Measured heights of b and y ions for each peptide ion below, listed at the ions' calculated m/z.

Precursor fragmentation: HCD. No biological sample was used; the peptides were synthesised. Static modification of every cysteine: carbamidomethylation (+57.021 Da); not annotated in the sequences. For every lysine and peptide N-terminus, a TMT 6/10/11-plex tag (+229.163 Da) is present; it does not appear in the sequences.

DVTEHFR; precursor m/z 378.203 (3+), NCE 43
175.119	27.0 = y1
230.127	7.0 = y3++
322.187	30.0 = y2
345.197	100.0 = b1
444.266	21.0 = b2
459.246	11.0 = y3
545.313	5.0 = b3
588.289	3.0 = y4
674.356	1.0 = b4
689.337	2.0 = y5

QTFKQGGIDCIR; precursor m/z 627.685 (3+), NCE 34
120.081	9.5 = F immonium
175.119	67.9 = y1
288.203	6.0 = y2
358.229	35.7 = b1
448.234	100.0 = y3
459.276	14.3 = b2
482.305	26.2 = b4++
546.334	25.0 = b5++
563.261	7.1 = y4
574.845	10.7 = b6++
603.356	27.4 = b7++
606.345	9.5 = b3
638.356	11.9 = y9++
659.898	15.5 = b8++
676.345	2.4 = y5
711.890	10.7 = y10++
717.411	83.3 = b9++
733.366	4.8 = y6
762.414	23.8 = y11++
790.388	16.7 = y7
797.427	25.0 = b10++
853.969	19.0 = b11++
918.446	7.1 = y8
1275.704	2.4 = y9

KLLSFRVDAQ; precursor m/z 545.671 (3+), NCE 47
147.076	61.0 = y1
218.114	13.0 = y2
294.218	62.0 = b1++
350.760	66.0 = b2++
407.302	73.0 = b3++
450.818	100.0 = b4++
524.352	42.0 = b5++
587.428	16.0 = b1
700.512	6.0 = b2
813.596	6.0 = b3
822.410	16.0 = y7
935.495	15.0 = y8
1048.579	12.0 = y9

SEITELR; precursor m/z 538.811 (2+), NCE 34
175.119	54.0 = y1
288.203	100.0 = y2
317.202	6.0 = b1
446.245	17.0 = b2
518.293	2.0 = y4
559.329	19.0 = b3
631.377	12.0 = y5
660.377	22.0 = b4
760.420	6.0 = y6
789.419	88.0 = b5
902.503	16.0 = b6

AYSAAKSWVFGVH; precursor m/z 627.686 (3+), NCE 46
156.077	100.0 = y1
255.145	4.0 = y2
301.207	13.0 = b1
312.167	3.0 = y3
459.235	2.0 = y4
464.271	6.0 = b2
525.821	14.0 = b6++
551.303	7.0 = b3
569.337	20.0 = b7++
622.340	8.0 = b4
662.377	12.0 = b8++
693.377	6.0 = b5
711.911	5.0 = b9++